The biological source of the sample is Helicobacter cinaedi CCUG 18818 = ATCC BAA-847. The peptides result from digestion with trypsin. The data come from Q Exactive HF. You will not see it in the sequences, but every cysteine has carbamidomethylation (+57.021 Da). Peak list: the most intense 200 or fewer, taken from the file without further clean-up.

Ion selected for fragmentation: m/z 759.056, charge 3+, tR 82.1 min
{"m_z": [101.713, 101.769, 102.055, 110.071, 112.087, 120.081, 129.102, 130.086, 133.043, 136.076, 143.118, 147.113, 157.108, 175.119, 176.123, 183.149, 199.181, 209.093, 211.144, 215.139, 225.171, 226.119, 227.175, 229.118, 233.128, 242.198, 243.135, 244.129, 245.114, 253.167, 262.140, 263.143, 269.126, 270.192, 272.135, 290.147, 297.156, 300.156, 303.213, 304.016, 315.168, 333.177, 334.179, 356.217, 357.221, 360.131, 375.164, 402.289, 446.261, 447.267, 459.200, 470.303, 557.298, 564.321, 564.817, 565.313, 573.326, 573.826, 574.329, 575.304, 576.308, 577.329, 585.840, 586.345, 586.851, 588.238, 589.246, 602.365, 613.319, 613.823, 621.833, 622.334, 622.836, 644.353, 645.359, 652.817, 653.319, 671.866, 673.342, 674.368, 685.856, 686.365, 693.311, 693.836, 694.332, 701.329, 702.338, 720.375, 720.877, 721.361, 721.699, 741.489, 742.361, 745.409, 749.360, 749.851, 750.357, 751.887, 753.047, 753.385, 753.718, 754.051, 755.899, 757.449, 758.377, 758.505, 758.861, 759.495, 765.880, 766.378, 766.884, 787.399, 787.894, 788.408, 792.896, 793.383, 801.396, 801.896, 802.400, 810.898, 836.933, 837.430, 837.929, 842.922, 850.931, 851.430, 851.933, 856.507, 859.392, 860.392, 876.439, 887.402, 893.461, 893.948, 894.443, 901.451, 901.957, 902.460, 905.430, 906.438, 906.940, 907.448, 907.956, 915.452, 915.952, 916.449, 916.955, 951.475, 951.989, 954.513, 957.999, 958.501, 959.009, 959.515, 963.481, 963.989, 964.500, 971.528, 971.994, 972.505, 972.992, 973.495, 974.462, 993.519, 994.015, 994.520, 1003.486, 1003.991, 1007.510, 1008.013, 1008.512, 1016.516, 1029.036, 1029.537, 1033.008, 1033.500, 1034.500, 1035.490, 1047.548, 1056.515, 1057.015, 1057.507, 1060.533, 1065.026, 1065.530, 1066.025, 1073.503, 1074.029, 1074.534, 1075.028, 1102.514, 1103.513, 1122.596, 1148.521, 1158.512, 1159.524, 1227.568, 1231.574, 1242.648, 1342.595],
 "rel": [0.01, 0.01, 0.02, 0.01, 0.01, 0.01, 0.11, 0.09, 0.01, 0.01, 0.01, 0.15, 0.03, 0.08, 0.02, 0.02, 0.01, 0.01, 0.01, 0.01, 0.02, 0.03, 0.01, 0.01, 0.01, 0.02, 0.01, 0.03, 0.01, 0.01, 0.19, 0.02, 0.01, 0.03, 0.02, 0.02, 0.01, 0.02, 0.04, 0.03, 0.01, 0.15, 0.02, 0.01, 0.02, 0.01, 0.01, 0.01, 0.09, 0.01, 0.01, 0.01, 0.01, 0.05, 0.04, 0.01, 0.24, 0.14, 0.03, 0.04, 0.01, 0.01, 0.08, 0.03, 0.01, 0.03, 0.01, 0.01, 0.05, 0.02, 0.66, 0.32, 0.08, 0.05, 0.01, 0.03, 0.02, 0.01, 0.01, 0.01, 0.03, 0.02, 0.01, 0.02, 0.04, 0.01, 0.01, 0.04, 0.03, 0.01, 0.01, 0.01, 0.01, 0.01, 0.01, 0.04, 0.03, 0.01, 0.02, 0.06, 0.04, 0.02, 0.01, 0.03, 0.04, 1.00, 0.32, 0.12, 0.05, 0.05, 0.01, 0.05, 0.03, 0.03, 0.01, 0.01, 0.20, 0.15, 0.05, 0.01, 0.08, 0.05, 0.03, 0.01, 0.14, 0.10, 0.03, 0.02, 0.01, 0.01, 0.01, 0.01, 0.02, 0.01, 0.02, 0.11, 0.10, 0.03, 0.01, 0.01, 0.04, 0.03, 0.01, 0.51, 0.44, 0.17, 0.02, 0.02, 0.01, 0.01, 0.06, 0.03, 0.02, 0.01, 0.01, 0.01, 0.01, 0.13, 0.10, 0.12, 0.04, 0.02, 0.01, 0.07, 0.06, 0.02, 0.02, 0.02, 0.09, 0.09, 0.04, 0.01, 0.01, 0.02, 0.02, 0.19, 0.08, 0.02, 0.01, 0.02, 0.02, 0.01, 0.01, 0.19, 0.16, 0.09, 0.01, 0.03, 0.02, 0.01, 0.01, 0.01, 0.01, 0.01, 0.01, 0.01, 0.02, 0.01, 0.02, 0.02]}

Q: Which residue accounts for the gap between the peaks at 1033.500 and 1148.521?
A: The peaks are 115.021 apart, matching asparagine (N) with deamidation with residue mass 115.027.

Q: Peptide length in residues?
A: The peptide has 20 residues.

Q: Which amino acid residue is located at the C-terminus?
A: K, lysine.

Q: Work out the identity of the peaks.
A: 102.055 -> immonium E, 112.087 -> immonium R-NH3, 129.102 -> y1-H2O, 130.086 -> y1-NH3, 133.043 -> immonium C(cam), 136.076 -> immonium Y, 147.113 -> y1, 175.119 -> b3-H2O++, 183.149 -> internal-LP-CO, 211.144 -> internal-LP, 215.139 -> internal-EI-CO, 229.118 -> internal-VE, 242.198 -> a2, 243.135 -> internal-EI, 244.129 -> y2-H2O, 245.114 -> y2-NH3, 253.167 -> b2-NH3, 262.140 -> y2, 263.143 -> y2 isotope, 270.192 -> b2, 272.135 -> internal-DR, 300.156 -> internal-AVE, 315.168 -> y3-H2O, 333.177 -> y3, 334.179 -> y3 isotope, 360.131 -> internal-GACA, 375.164 -> internal-PYN, 446.261 -> y4, 447.267 -> y4 isotope, 557.298 -> y5-H2O, 564.321 -> b9++, 575.304 -> y5, 576.308 -> y5 isotope, 613.319 -> b10-NH3++, 613.823 -> b10-NH3++ isotope, 621.833 -> b10++, 622.334 -> b10++ isotope, 622.836 -> b10++ 2nd isotope, 644.353 -> b5, 645.359 -> b5 isotope, 652.817 -> y12++, 653.319 -> y12++ isotope, 674.368 -> y6, 685.856 -> b12++, 701.329 -> y13-H2O++, 745.409 -> y7, 753.047 -> prec-H2O+++, 753.385 -> prec-NH3+++, 753.718 -> prec-NH3+++ isotope, 754.051 -> prec-NH3+++ 2nd isotope, 765.880 -> b13++, 766.378 -> b13++ isotope, 766.884 -> b13++ 2nd isotope, 801.396 -> b14++, 801.896 -> b14++ isotope, 802.400 -> b14++ 2nd isotope, 850.931 -> b15++, 851.430 -> b15++ isotope, 851.933 -> b15++ 2nd isotope, 856.507 -> b7, 906.438 -> b16-H2O++, 906.940 -> b16-NH3++, 907.448 -> b16-NH3++ isotope, 907.956 -> b16-NH3++ 2nd isotope, 915.452 -> b16++, 915.952 -> b16++ isotope, 916.449 -> b16++ 2nd isotope, 916.955 -> b16++ 3rd isotope, 954.513 -> b8-NH3, 963.481 -> b17-NH3++, 963.989 -> b17-NH3++ isotope, 971.528 -> b8, 971.994 -> b17++, 972.505 -> b17++ isotope, 1003.486 -> y18++, 1003.991 -> y18++ isotope, 1007.510 -> b18++, 1008.013 -> b18++ isotope, 1008.512 -> b18++ 2nd isotope, 1033.500 -> y10, 1034.500 -> y10 isotope, 1056.515 -> b19-NH3++, 1057.015 -> b19-NH3++ isotope, 1065.026 -> b19++, 1065.530 -> b19++ isotope, 1066.025 -> b19++ 2nd isotope, 1148.521 -> y11, 1242.648 -> b10

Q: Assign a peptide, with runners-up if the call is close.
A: {"RLPYNIVDRN(+0.98)GACAVEIADK": 0.99}